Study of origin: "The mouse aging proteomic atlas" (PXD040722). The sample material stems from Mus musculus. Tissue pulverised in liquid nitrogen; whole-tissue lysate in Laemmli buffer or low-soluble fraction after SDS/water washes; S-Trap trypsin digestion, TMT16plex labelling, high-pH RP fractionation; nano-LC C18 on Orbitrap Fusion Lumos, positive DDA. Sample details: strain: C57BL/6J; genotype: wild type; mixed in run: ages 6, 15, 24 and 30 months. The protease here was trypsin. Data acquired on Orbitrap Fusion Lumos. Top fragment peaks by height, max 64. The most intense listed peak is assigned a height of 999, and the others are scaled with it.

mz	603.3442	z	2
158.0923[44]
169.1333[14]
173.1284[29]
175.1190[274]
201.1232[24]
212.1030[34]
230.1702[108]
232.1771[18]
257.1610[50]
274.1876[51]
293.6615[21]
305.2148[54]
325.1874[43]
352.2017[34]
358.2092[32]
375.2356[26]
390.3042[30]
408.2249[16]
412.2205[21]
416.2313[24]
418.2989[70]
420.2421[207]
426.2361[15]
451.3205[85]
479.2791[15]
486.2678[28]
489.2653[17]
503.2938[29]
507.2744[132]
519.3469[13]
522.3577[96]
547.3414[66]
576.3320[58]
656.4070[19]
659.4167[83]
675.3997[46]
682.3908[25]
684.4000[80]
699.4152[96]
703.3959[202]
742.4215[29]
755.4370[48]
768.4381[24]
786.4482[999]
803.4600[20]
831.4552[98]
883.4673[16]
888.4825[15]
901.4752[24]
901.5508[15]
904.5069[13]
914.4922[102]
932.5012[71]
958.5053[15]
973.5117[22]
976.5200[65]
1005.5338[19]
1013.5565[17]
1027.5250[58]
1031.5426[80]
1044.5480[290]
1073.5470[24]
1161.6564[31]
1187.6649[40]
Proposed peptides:
  [+304.2071]-DSPVQTVR: very high
Modifications: a TMTpro tag on the N-terminus | Formula: C45[13C]7H89N13[15N]2O17 | Mass error: +0.2 ppm | Intensity explained: 64% | Backbone bonds with an ion: 6 of 7 | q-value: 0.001 | From protein: Alanine--glyoxylate aminotransferase 2, mitochondrial (Agxt2, Q3UEG6) | Location: 242-249 | Taxon: Mus musculus | Observed mass: 1204.674 Da
Peak assignments: 175.1190 -> y1 +R; 274.1876 -> y2 +V; 375.2356 -> y3 +T; 503.2938 -> y4 +Q; 699.4152 -> y6 +PV; 786.4482 -> y7 +S; 420.2421 -> b1 +[+304.2071]-D; 507.2744 -> b2 +S; 703.3959 -> b4 +PV; 831.4552 -> b5 +Q; 932.5012 -> b6 +T; 158.0923 -> y1-17; 257.1610 -> y2-17; 358.2092 -> y3-17; 486.2678 -> y4-17; 682.3908 -> y6-17; 768.4381 -> y7-18; 489.2653 -> b2-18; 914.4922 -> b6-18; 1013.5565 -> b7-18; 479.2791 -> a2; 576.3320 -> a3; 675.3997 -> a4; 803.4600 -> a5; 904.5069 -> a6; 173.1284 -> TV-28 internal; 201.1232 -> TV internal; 325.1874 -> PVQ internal; 412.2205 -> SPVQ internal; 426.2361 -> PVQT internal; 305.2148 -> cleaved tag